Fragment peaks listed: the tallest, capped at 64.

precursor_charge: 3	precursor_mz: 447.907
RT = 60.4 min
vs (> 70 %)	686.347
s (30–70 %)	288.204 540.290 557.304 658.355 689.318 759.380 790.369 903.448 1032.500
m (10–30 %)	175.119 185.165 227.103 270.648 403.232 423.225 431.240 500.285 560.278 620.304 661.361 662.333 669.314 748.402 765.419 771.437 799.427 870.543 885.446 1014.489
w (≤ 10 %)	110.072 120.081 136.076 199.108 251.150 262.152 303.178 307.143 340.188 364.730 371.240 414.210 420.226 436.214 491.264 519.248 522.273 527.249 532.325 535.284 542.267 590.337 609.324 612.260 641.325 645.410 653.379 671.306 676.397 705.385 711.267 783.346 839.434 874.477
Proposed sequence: LVPELTEEQQR (99%)
PTMs: none; Theoretical neutral mass: 1340.6936 Da; Share of listed intensity explained: 30%; Cleavages seen: 8 of 10; Stretches of unproven order: L1-P3
Assignments: y_1 (175.119) | a_2 (185.165) | y_2 (303.178) | internal PEL (340.188) | y_3-NH3 (414.210) | y_3 (431.240) | y_4-H2O (542.267) | y_4 (560.278) | b_6 (653.379) | y_5-H2O (671.306) | y_5 (689.318) | y_6 (790.369) | y_7-H2O (885.446) | y_7 (903.448) | y_8-H2O (1014.489) | y_8 (1032.500)
Further peaks fit a co-eluting peptide: FSAVALC[+57.0215]K [z=2] - y_2 (307.143) | y_3 (420.226) | y_4 (491.264) | y_5 (590.337) | y_7 (748.402)

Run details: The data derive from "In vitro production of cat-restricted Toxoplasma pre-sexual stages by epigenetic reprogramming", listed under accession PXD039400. The study covers Homo sapiens and Toxoplasma gondii RH. Conditions of this sample: strain: RH AP2XII-1 mAID / AP2XI-2 mAID; material: infected human foreskin fibroblast cells; genotype: AP2XII-1 and AP2XI-2 conditional double knockdown (auxin-inducible degron); treatment: indole-3-acetic acid (AP2 depletion); time: 48 h; medium: DMEM with 10% fetal bovine serum. The proteins had been digested by trypsin. The instrument used was Q Exactive HF.